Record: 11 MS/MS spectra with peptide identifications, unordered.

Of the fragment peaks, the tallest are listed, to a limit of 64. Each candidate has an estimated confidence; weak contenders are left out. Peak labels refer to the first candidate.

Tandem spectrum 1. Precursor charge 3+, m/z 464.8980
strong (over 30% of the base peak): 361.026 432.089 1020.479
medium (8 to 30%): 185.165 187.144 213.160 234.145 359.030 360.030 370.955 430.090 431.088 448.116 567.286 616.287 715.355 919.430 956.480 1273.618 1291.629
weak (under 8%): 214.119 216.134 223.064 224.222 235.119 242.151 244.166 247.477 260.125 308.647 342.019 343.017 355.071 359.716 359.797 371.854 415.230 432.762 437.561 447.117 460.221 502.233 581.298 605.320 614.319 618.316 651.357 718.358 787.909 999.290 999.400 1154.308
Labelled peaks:
y2: 234.145
y5: 581.298
y6: 718.358
y8: 919.430
y8++: 460.221
y9: 1020.479
y10++: 567.286
y12: 1291.629
b3: 260.125
y2-H2O: 216.134
y9-CH4SO: 956.480
y9-NH3++: 502.233
y12-H2O: 1273.618
Peptide: TGTLTSNHM[Oxidation]TVSK (very high, 99%)

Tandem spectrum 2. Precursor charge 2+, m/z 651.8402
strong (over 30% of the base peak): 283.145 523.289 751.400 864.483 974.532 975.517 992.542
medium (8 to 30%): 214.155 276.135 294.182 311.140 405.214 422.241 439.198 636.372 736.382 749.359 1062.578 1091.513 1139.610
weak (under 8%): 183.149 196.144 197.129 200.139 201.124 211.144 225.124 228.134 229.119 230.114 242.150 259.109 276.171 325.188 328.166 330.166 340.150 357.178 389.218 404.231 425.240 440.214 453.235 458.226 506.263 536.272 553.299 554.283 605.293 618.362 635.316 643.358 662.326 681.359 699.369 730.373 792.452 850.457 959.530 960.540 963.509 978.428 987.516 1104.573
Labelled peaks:
y2: 294.182
y3: 422.241
y4: 523.289
y5: 636.372
y6: 751.400
y7: 864.483
y8: 992.542
y9: 1139.610
b2: 311.140
b3: 439.198
y2-H2O: 276.171
y3-H2O: 404.231
y3-NH3: 405.214
y4-NH3: 506.263
y5-H2O: 618.362
y8-H2O: 974.532
y8-NH3: 975.517
a2: 283.145
int(ID-CO): 201.124
int(QI-CO): 214.155
int(ID): 229.119
int(TQ): 230.114
int(QI): 242.150
int(FQ): 276.135
int(DLT): 330.166
int(QID): 357.178
int(FQI): 389.218
int(DLTQ): 458.226
Peptide: YFQIDLTQFK (very high, 99%)

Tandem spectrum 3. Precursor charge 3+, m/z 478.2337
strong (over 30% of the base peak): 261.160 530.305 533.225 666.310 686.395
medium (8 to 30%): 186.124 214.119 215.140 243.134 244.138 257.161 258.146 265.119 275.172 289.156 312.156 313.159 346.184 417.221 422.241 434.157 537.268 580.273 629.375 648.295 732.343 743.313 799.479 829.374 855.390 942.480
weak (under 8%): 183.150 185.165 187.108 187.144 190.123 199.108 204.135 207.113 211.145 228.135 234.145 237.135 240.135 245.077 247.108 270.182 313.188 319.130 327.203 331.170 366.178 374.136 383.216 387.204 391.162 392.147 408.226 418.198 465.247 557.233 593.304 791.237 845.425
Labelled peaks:
y2: 204.135
y4: 408.226
y6: 580.273
b2: 237.135
b3: 366.178
b4: 465.247
b5: 593.304
y2-H2O: 186.124
y2-NH3: 187.108
Peptide: HVEVQLM[Oxidation]GDGFGK (high, 90%)

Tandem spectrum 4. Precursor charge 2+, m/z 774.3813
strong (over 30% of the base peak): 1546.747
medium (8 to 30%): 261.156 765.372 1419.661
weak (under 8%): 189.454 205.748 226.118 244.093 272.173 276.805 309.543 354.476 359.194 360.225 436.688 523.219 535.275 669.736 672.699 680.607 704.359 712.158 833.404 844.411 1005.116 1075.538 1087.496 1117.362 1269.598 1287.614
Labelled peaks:
y2: 261.156
y3: 360.225
y6: 704.359
y7: 833.404
y9: 1075.538
y12: 1419.661
b3: 359.194
b7: 844.411
b9: 1087.496
b11: 1287.614
b11-H2O: 1269.598
parent-H2O++: 765.372
Peptide: KTENEIENETVNK (very high, 99%)

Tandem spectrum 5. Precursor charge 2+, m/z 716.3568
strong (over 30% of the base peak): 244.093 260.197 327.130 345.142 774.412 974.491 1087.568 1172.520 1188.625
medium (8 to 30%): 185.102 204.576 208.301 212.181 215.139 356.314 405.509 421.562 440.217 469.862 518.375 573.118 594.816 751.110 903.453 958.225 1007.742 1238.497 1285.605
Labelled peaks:
y2: 260.197
y6: 774.412
y7: 903.453
y8: 974.491
y9: 1087.568
y10: 1188.625
y10++: 594.816
b2: 244.093
b3: 345.142
b10: 1172.520
b11: 1285.605
b3-H2O: 327.130
b4-H2O: 440.217
int(TI): 215.139
Peptide: NETIAENREDLK (very high, 99%)

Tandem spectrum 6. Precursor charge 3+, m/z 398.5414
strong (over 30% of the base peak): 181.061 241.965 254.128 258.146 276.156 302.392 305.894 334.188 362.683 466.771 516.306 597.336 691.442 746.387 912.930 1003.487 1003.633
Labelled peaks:
y2: 276.156
y5: 597.336
y8++: 466.771
y2-H2O: 258.146
Peptide: NM[Oxidation]HVVAHIEK (high, 90%)

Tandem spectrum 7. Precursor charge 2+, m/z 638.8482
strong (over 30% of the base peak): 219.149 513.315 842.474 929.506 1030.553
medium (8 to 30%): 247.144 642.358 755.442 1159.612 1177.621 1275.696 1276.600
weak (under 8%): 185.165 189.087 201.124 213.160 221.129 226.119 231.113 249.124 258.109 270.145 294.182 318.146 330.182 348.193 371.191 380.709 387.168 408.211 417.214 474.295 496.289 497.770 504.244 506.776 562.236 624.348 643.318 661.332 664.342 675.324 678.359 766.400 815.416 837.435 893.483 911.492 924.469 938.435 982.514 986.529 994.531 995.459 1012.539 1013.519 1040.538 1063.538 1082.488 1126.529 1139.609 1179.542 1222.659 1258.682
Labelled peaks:
y4: 513.315
y5: 642.358
y6: 755.442
y7: 842.474
y8: 929.506
y9: 1030.553
y10: 1177.621
b2: 247.144
b3: 348.193
y4-NH3: 496.289
y5-H2O: 624.348
y8-H2O: 911.492
y9-H2O: 1012.539
y9-NH3: 1013.519
y9-H2O++: 506.776
y10-H2O: 1159.612
b3-H2O: 330.182
b4-H2O: 417.214
b5-H2O: 504.244
a2: 219.149
int(TS): 189.087
int(SL): 201.124
int(FT-CO): 221.129
int(PQ): 226.119
int(FT-H2O): 231.113
int(FT): 249.124
Peptide: VFTSSLEPQLR (very high, 99%)

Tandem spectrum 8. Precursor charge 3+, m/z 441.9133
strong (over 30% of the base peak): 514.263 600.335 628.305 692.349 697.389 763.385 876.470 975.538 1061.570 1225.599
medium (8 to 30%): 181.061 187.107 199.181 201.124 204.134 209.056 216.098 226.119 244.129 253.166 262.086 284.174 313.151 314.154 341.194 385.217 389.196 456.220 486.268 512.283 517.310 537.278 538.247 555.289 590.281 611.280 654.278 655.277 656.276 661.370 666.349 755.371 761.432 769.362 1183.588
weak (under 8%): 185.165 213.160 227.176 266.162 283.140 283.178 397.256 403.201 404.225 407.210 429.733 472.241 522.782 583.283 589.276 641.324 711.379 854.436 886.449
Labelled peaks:
y2: 284.174
y3: 397.256
y4: 512.283
y5: 641.324
y6: 755.371
y7: 854.436
y2-H2O: 266.162
Peptide: LKEVVNEDLHK (high, 90%)

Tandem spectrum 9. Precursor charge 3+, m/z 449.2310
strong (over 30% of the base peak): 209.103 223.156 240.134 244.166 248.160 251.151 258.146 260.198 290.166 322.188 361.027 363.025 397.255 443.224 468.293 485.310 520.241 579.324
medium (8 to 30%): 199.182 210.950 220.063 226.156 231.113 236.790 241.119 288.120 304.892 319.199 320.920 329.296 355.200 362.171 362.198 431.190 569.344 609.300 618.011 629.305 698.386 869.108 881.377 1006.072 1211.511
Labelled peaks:
y2: 248.160
y3: 319.199
y5: 569.344
y6: 698.386
y11++: 609.300
parent-H2O+++: 443.224
Peptide: KTGETMEHIATK (high, 90%)

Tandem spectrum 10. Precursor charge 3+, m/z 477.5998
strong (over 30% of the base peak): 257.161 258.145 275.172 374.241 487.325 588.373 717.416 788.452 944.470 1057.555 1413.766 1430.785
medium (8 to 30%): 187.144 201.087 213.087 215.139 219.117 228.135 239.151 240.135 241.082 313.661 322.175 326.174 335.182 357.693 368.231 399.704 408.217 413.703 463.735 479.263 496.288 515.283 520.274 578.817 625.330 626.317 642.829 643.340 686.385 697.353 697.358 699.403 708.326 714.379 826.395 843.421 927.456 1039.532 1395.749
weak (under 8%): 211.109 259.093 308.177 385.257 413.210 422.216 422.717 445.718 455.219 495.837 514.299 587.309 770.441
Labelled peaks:
y2: 275.172
y3: 374.241
y4: 487.325
y5: 588.373
y6: 717.416
y7: 788.452
b3: 385.257
b4: 514.299
b5: 643.340
b5++: 322.175
b6: 714.379
b6++: 357.693
b7: 843.421
b7++: 422.216
b8: 944.470
b9: 1057.555
b10++: 578.817
y2-H2O: 257.161
y2-NH3: 258.145
y6-H2O: 699.403
y7-H2O: 770.441
b3-NH3: 368.231
b4-H2O: 496.288
b5-H2O: 625.330
b5-NH3: 626.317
b5-NH3++: 313.661
b6-NH3: 697.353
b7-NH3: 826.395
b7-H2O++: 413.210
b7-NH3++: 413.703
b8-H2O++: 463.735
b9-H2O++: 520.274
a6: 686.385
parent: 1430.785
int(TL-CO): 187.144
int(EA): 201.087
int(TL): 215.139
int(VQ): 228.135
int(EE-H2O): 241.082
int(EE): 259.093
b7++ isotope: 422.717
Peptide: KKQEEAETLVQK (very high, 99%)

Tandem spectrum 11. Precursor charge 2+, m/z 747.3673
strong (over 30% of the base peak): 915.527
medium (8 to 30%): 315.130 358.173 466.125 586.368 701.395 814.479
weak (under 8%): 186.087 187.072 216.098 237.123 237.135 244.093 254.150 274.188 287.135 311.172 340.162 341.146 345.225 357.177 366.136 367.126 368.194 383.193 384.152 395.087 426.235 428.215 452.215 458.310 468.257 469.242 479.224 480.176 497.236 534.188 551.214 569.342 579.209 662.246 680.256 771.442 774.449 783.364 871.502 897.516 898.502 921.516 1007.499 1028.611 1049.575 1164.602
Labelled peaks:
y6: 701.395
y7: 814.479
y8: 915.527
b4: 579.209
b5: 680.256
y8-H2O: 897.516
y8-NH3: 898.502
b5-H2O: 662.246
a4: 551.214
int(AD): 187.072
Peptide: [Acetyl]-M[Oxidation]PEYTLLADNIR (high, 90%)

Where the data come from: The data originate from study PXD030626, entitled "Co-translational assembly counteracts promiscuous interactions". The sample under study is from Saccharomyces cerevisiae. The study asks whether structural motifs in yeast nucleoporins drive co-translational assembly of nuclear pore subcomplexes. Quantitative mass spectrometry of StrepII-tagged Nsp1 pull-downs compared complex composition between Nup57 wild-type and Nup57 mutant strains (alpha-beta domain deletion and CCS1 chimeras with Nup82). Proteins were digested with trypsin. Mass spectrometer: Orbitrap Fusion Lumos. Processing: isotope clusters collapsed and converted to charge 1; other peaks left as measured.